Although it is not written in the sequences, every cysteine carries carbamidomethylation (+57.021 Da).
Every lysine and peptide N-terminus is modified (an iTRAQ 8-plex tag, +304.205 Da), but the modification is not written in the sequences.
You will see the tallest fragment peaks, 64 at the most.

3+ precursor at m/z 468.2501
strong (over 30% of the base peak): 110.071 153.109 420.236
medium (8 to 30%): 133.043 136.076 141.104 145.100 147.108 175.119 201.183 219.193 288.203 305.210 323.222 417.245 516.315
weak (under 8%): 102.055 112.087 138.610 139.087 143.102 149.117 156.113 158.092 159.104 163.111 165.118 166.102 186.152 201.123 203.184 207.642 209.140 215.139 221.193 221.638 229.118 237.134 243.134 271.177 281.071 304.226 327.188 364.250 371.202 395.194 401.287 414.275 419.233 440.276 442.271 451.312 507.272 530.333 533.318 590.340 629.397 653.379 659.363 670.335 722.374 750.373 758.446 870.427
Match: DLGCHVELR [99%]
Elemental formula: C52[13C]7H99N18[15N]O18S
Precursor mass error: -4.0 ppm
Cleavages seen: 8 of 8
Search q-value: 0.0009
Order not shown by the fragments: none
Ion assignments:
m/z 175.119: y1
m/z 288.203: y2
m/z 417.245: y3
m/z 516.315: y4
m/z 653.379: y5
m/z 327.188: y5 2+
m/z 870.427: y7
m/z 420.236: b1
m/z 533.318: b2
m/z 590.340: b3
m/z 750.373: b4
m/z 158.092: y1-NH3
m/z 271.177: y2-NH3
m/z 201.123: int VE-CO
m/z 209.140: int HV-CO
m/z 215.139: int EL-CO
m/z 229.118: int VE
m/z 237.134: int HV
m/z 243.134: int EL
m/z 102.055: immonium E
m/z 110.071: immonium H
m/z 112.087: immonium R-NH3
m/z 133.043: immonium C(cam)
m/z 305.210: tag ion

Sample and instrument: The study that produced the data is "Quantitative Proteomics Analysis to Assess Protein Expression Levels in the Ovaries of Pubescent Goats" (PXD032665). The biological source of the sample is Capra hircus. The sample: strain: Anhui white goat; material: ovary; itraq mix: prepubertal and pubertal ovaries. Protease used: trypsin. Instrument for these spectra: Q Exactive HF.